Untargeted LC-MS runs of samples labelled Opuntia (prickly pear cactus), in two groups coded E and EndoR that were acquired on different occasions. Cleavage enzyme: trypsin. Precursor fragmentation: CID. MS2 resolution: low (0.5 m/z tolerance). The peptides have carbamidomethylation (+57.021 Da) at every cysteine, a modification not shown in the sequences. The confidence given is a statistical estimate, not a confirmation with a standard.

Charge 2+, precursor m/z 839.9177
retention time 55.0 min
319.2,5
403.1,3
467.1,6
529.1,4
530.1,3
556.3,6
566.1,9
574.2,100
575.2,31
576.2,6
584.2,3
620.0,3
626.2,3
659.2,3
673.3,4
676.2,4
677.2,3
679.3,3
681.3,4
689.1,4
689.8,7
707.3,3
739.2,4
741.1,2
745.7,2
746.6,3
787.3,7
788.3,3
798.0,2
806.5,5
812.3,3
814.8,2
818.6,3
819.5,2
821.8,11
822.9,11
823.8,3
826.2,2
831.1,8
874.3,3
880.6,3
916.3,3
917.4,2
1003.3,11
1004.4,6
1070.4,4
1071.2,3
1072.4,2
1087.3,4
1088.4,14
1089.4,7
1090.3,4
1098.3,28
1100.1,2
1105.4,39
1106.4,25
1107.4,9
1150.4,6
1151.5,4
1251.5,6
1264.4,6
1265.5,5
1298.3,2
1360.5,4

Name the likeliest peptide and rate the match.
#1 DSVLNFSENVPGTTAK (prob. 99%)

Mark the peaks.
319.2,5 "y3"
403.1,3 "y4-NH3"
467.1,6 "?"
529.1,4 "b5"
530.1,3 "?"
556.3,6 "y6-H2O"
566.1,9 "?"
574.2,100 "y6"
575.2,31 "y6 13C"
576.2,6 "?"
584.2,3 "?"
620.0,3 "?"
626.2,3 "?"
659.2,3 "b6-NH3"
673.3,4 "y7"
676.2,4 "b6"
677.2,3 "?"
679.3,3 "?"
681.3,4 "?"
689.1,4 "?"
689.8,7 "?"
707.3,3 "?"
739.2,4 "?"
741.1,2 "?"
745.7,2 "?"
746.6,3 "?"
787.3,7 "y8"
788.3,3 "y8 13C"
798.0,2 "?"
806.5,5 "?"
812.3,3 "?"
814.8,2 "?"
818.6,3 "?"
819.5,2 "?"
821.8,11 "?"
822.9,11 "?"
823.8,3 "?"
826.2,2 "?"
831.1,8 "prec-H2O^2"
874.3,3 "b8-H2O"
880.6,3 "?"
916.3,3 "y9"
917.4,2 "?"
1003.3,11 "y10"
1004.4,6 "y10 13C"
1070.4,4 "?"
1071.2,3 "?"
1072.4,2 "?"
1087.3,4 "b10-H2O"
1088.4,14 "b10-NH3"
1089.4,7 "b10-NH3 13C"
1090.3,4 "?"
1098.3,28 "?"
1100.1,2 "?"
1105.4,39 "b10"
1106.4,25 "b10 13C"
1107.4,9 "?"
1150.4,6 "y11"
1151.5,4 "y11 13C"
1251.5,6 "?"
1264.4,6 "y12"
1265.5,5 "y12 13C"
1298.3,2 "?"
1360.5,4 "?"